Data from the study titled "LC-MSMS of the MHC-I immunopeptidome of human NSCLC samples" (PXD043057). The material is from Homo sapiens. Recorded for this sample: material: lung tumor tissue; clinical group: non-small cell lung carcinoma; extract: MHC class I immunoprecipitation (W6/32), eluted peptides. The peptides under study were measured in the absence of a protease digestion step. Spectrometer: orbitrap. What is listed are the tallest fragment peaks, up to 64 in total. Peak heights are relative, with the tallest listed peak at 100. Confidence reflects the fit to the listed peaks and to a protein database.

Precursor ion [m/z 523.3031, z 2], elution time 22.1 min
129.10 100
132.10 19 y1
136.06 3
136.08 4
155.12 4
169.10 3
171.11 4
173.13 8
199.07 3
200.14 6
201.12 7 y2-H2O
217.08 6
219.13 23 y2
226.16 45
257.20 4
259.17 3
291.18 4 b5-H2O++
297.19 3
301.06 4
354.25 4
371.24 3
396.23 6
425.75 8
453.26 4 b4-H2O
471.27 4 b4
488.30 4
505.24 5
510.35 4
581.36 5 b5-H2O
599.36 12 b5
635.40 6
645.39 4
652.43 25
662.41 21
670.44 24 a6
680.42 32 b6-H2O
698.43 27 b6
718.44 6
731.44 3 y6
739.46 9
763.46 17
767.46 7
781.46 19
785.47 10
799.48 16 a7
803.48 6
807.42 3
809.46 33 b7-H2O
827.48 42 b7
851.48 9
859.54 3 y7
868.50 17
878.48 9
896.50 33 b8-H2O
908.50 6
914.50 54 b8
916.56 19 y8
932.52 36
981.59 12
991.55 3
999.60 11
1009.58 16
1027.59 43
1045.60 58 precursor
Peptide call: EGKRKVESL (confidence 0.99)
Mods: none
Theoretical neutral mass: 1044.5928 Da
Precursor mass error: -1.1 ppm
Matched intensity: 44%
Protein match: Protein BUD31 homolog (BUD31, P41223)
Protein positions: 38-46
Protein's organism: Homo sapiens
Precursor neutral mass: 1044.592 Da